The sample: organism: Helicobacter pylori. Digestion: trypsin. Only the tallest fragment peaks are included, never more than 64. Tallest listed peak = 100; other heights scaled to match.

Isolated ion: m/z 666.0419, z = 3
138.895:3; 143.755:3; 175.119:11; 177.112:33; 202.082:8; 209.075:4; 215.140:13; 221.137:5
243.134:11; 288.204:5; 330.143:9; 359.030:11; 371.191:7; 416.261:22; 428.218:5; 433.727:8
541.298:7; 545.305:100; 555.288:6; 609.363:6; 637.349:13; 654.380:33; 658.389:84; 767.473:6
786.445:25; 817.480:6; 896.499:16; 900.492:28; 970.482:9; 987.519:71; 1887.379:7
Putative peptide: LGLEQLIEISNQLEQLR (0.99)
Modified residues: none | Formula: C87H150N24O29 | Calculated mass: 1995.1001 Da | Backbone bonds with an ion: 12 of 16 | Precursor neutral mass: 1995.104 Da | Order not fixed by the main ion series: L1-Q5
Ion assignments: 175.119 = y1; 202.082 = internal-SN; 215.140 = internal-LE-CO; 243.134 = internal-LE; 288.204 = y2; 330.143 = internal-SNQ; 371.191 = internal-LEQ; 416.261 = y3; 541.298 = b5; 545.305 = y4; 637.349 = b6-NH3; 654.380 = b6; 658.389 = y5; 767.473 = b7; 786.445 = y6; 896.499 = b8; 900.492 = y7; 970.482 = y8-NH3; 987.519 = y8